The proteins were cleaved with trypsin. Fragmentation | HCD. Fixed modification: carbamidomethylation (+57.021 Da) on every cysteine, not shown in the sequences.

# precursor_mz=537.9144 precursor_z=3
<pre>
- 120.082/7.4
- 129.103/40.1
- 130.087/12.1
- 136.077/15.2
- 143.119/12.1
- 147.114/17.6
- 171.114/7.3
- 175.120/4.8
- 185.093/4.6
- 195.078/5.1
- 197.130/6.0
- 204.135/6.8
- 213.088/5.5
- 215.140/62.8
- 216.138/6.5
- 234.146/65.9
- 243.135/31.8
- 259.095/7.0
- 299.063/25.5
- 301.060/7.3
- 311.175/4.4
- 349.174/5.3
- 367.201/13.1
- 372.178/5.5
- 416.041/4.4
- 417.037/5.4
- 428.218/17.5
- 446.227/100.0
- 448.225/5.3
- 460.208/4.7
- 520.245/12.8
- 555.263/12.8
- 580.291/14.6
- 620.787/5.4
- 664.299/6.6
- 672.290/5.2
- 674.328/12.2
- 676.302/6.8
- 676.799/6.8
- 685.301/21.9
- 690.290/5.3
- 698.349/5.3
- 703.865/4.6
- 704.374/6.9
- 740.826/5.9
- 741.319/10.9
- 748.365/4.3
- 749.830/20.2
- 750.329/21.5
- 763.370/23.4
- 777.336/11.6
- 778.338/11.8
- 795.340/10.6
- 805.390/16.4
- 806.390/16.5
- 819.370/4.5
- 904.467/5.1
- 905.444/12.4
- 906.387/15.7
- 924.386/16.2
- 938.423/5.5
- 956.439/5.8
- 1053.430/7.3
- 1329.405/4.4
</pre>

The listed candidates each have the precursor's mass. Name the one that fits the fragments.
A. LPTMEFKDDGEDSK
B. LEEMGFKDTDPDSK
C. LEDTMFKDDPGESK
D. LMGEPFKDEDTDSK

Best fit: B
Ion types: b and y; matched: 4 for A, 11 for B, 5 for C and 4 for D.

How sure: secure, 99%
Interpreted peaks:
446.23  y4
234.15  y2
215.14  a2
129.10  y1-H2O
243.14  b2
685.30  y12²⁺
750.33  y13²⁺ iso1
749.83  y13²⁺
147.11  y1
428.22  y4-H2O
555.26  y10²⁺
130.09  y1-NH3
777.34  y7
741.32  y13-NH3²⁺
120.08  imm F
259.10  internal EE
676.30  y12-H2O²⁺
676.80  y12-H2O²⁺ iso1
216.14  y2-H2O
740.83  y13-H2O²⁺
372.18  b3
213.09  internal DP
620.79  y11²⁺
349.17  y3
460.21  internal KDTD
185.09  internal DP-CO